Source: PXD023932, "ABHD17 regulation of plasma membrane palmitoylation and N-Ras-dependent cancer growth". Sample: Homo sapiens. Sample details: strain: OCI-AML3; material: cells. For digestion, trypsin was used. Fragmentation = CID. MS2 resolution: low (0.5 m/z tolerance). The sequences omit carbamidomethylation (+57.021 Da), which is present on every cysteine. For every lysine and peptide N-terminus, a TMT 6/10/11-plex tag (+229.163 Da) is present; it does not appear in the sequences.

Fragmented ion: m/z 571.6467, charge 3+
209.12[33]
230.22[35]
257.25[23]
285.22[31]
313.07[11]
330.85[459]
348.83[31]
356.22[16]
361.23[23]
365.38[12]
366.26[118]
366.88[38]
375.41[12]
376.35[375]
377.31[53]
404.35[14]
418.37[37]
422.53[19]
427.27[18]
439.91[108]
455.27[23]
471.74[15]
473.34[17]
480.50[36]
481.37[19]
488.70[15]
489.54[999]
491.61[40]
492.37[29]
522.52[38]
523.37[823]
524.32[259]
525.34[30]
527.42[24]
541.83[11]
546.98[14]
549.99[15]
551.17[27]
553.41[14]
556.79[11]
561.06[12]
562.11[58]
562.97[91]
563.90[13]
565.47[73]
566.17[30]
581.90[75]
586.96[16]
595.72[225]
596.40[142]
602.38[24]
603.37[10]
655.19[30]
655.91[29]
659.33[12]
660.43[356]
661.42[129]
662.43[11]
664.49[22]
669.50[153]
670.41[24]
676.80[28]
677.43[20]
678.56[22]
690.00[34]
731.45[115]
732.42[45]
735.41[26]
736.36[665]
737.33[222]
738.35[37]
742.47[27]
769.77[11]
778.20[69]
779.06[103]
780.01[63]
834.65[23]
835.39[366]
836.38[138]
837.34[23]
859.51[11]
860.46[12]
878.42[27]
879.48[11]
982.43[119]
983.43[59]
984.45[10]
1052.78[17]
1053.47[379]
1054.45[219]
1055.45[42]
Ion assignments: 376.35 = y1 +K | 523.37 = y2 +F | 660.43 = y3 +H | 330.85 = y3^2 | 731.45 = y4 +A | 366.26 = y4^2 | 878.42 = y5 +F | 439.91 = y5^2 | 489.54 = y6^2 +V | 676.80 = y9^2 +YPD | 361.23 = b1 +M | 736.36 = b4 +YPD | 835.39 = b5 +V | 418.37 = b5^2 | 982.43 = b6 +F | 1053.47 = b7 +A | 527.42 = b7^2 | 669.50 = b9^2 +HF | 595.72 = b8^2 or y8^2 | 377.31 = y1 M+1 | 661.42 = y3 M+1 | 732.42 = y4 M+1 | 737.33 = b4 M+1 | 836.38 = b5 M+1 | 879.48 = y5 M+1 | 983.43 = b6 M+1 | 1054.45 = b7 M+1
Leading candidate: MYPDVFAHFK
Estimated probability: 0.99
Formula: C77[13C]8H123N15[15N]2O18S
Monoisotopic mass: 1711.9162 Da
Share of listed intensity explained: 75%
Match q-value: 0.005
From protein: Pyruvate carboxylase, mitochondrial (PC, P11498)
Residues: 1012-1021
Species: Homo sapiens
Stretches of unproven order: Y2-D4